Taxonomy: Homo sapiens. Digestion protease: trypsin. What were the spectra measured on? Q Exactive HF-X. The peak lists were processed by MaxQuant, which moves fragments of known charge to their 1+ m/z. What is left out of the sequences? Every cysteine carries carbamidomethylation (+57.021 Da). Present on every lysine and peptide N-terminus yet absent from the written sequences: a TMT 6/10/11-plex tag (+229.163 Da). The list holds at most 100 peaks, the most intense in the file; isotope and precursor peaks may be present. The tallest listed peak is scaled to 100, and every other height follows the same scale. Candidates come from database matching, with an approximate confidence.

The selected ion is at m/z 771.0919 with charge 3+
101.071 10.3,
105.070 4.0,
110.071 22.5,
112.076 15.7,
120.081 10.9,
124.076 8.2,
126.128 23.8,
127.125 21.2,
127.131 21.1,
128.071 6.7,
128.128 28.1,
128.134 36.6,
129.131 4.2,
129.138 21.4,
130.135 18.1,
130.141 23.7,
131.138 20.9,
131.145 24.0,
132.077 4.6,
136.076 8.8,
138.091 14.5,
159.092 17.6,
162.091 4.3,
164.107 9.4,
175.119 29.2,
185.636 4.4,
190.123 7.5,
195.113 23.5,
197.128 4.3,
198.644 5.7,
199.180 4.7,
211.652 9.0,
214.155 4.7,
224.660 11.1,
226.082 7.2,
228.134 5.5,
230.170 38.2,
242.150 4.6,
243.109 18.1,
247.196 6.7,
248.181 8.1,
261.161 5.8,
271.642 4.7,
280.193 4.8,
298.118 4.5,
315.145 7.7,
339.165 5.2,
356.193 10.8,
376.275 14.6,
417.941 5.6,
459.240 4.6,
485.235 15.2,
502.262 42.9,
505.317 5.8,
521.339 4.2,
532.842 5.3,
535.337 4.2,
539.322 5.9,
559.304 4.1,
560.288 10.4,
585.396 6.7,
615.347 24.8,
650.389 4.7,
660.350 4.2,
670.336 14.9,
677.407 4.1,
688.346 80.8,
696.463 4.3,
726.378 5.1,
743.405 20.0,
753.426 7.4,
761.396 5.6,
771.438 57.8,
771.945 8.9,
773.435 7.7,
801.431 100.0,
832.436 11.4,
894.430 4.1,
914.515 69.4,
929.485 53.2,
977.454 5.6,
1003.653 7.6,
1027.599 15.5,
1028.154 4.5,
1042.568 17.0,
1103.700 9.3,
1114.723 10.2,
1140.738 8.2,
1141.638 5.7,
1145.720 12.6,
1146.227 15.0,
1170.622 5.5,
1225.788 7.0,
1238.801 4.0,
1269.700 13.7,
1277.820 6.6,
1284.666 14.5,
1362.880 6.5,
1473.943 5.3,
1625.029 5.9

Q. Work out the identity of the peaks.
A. y1+ at 175.119; y4+ at 502.262; y5+ at 615.347; y6+ at 743.405; y7+ at 929.485; y8+ at 1042.568; y9+ at 1170.622; y10+ at 1284.666; b2+ at 459.240; b3+ at 560.288; b4+ at 688.346; b5+ at 801.431; b6+ at 914.515; b7+ at 1027.599; b8+ at 1141.638; b9+ at 1269.700; y4-NH3+ at 485.235; y6-NH3+ at 726.378; b4-H2O+ at 670.336; a4+ at 660.350; a5+ at 773.435; int QL-CO at 214.155; int IN at 228.134; int QL at 242.150; int NQ at 243.109; int WQ at 315.145; int INQ at 356.193; immonium Q at 101.071; immonium W at 159.092; cleaved tag at 230.170; tag reporter at 126.128; tag reporter at 127.125; tag reporter at 127.131; tag reporter at 128.128; tag reporter at 128.134; tag reporter at 129.131; tag reporter at 129.138; tag reporter at 130.135; tag reporter at 130.141; tag reporter at 131.138; tag reporter at 131.145

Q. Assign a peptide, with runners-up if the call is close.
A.
1. DNTQLLINQLWQLPTER (prob. 0.99)

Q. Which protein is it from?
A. Ribosome biogenesis regulatory protein homolog (RRS1, Q15050), residues 67 to 83.